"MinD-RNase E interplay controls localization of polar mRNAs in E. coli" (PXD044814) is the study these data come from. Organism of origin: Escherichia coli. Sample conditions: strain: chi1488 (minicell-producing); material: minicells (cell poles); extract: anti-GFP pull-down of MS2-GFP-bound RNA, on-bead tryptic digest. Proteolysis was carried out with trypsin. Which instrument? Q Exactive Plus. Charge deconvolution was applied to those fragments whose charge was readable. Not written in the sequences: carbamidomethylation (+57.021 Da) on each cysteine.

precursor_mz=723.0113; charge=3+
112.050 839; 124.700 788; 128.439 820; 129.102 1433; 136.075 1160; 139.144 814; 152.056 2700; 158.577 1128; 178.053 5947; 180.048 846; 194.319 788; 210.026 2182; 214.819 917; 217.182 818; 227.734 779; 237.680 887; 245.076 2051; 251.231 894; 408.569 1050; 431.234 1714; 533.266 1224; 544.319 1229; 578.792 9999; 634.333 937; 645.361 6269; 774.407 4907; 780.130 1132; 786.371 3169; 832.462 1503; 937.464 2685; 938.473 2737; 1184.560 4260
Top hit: ASKAAGDNAMANQYETLANAR
How sure: good, 90%
Formula: C88H143N29O33S | Precursor mass error: -0.1 ppm | Explained intensity: 37% | Protein match: Putative periplasmic trehalase (treA, Q8XDH7) | Measured neutral mass: 2166.012 Da | Order taken from the database: A1-A9, M10-N12, A18-R21
Annotation: 136.075 imm(Y), 431.234 y4, 533.266 y9++, 544.319 y5, 645.361 y6, 774.407 y7, 786.371 b9, 937.464 y8, 938.473 y8 13C